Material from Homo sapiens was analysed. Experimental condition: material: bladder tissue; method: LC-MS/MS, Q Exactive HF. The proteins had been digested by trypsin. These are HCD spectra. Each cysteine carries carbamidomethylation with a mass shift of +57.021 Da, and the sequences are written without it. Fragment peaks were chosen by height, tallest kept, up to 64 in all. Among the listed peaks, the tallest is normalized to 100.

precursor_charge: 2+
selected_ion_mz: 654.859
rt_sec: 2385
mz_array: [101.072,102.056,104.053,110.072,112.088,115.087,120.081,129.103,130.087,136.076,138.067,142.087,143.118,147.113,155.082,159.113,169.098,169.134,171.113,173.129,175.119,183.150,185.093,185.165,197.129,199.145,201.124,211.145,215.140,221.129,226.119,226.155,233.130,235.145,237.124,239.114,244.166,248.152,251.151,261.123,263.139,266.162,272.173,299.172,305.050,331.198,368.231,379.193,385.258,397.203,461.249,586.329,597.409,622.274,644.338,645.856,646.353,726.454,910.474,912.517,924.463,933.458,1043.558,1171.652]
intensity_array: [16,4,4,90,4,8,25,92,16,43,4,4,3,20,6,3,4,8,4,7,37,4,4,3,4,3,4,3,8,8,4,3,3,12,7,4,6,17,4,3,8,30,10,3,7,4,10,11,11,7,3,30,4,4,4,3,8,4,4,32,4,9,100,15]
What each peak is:
175.119 y1
385.258 y3
597.409 y5
726.454 y6
912.517 y8
1043.558 y9
1171.652 y10
586.329 y10²⁺
266.162 b2
397.203 b3
924.463 b8
368.231 y3-NH3
248.152 b2-H2O
379.193 b3-H2O
645.856 prec-H2O²⁺
646.353 prec-NH3²⁺
183.150 IP-CO internal
211.145 IP internal
102.056 immonium E
104.053 immonium M
110.072 immonium H
112.088 immonium R-NH3
Possible peptides:
- HKMGEEVIPLR 99%
Cleavages seen: 7 of 10; Protein: La-related protein 7 (LARP7, Q4G0J3); Taxon: Homo sapiens; Neutral mass: 1307.703 Da; Order taken from the database: G4-E5, V7-I8, P9-L10